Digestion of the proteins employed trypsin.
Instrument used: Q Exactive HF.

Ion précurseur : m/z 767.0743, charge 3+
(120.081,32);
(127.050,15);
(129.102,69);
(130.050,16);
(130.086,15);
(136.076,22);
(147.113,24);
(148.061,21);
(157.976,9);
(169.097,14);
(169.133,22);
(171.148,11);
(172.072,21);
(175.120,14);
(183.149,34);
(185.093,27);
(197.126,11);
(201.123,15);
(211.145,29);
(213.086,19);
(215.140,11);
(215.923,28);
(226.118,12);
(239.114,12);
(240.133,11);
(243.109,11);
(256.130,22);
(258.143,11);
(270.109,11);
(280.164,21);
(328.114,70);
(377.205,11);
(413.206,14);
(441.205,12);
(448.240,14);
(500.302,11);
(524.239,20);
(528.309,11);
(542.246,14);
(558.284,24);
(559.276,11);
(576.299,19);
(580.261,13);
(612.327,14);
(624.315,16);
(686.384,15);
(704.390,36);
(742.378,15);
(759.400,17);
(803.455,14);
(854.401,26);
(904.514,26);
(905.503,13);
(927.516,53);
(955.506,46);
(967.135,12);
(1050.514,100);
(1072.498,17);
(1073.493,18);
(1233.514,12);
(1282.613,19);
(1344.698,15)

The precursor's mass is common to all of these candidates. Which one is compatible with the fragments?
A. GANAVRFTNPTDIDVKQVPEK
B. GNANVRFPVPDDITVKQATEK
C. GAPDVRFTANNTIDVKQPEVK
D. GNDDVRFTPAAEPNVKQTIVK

GNANVRFPVPDDITVKQATEK, option B. Ion types: b and y; matched: 4 for A, 14 for B, 3 for C and 3 for D.

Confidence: very strong, 99%
Assigned peaks: 147.11 = y1 | 377.21 = y3 | 448.24 = y4 | 576.30 = y5 | 704.39 = y6 | 803.46 = y7 | 904.51 = y8 | 1344.70 = y12 | 172.07 = b2 | 243.11 = b3 | 612.33 = b6 | 759.40 = b7 | 955.51 = b9 | 1282.61 = b12 | 129.10 = y1-H2O | 130.09 = y1-NH3 | 258.14 = y2-H2O | 558.28 = y5-H2O | 559.28 = y5-NH3 | 686.38 = y6-H2O | 500.30 = y9-H2O++ | 742.38 = b7-NH3 | 927.52 = a9 | 328.11 = internal PDD | 524.24 = internal PVPDD | 542.25 = internal PDDIT | 120.08 = Imm-F